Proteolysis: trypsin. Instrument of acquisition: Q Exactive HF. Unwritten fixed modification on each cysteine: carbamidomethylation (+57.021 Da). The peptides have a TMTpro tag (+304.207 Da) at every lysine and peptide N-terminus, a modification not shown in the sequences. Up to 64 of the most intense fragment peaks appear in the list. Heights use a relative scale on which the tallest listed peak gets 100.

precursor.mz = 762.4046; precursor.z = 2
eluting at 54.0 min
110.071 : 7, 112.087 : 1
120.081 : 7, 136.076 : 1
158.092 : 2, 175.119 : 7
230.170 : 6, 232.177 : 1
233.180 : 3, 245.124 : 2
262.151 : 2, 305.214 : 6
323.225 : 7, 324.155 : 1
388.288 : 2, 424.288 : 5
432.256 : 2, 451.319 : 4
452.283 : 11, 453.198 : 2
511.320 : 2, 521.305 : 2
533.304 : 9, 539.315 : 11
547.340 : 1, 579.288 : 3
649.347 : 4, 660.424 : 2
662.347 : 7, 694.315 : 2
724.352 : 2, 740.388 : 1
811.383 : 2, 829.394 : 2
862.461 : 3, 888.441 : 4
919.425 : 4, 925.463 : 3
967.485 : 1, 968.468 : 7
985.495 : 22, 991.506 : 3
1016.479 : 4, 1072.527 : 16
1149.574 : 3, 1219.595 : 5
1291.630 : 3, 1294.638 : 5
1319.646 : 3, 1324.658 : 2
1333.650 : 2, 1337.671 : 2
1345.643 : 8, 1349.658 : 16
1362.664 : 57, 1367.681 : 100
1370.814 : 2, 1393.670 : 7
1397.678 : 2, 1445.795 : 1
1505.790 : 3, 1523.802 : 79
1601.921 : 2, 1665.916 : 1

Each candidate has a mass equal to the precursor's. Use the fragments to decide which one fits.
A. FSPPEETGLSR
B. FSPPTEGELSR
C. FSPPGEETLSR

Candidate A. The number of matched b and y ions is 13 for A, 8 for B and 8 for C.

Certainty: 99%
Fragment annotation: 112.087 = R-NH3 immonium, 120.081 = F immonium, 158.092 = y1-NH3, 175.119 = y1, 245.124 = y2-NH3, 262.151 = y2, 305.214 = intact tag, 324.155 = int PPE, 424.288 = a1, 432.256 = y4, 452.283 = b1, 453.198 = int PPEE, 511.320 = a2, 521.305 = b2-H2O, 533.304 = y5, 539.315 = b2, 662.347 = y6, 862.461 = b5, 888.441 = y8, 967.485 = y9-H2O, 968.468 = y9-NH3, 985.495 = y9, 991.506 = b6, 1072.527 = y10, 1149.574 = b8, 1523.802 = parent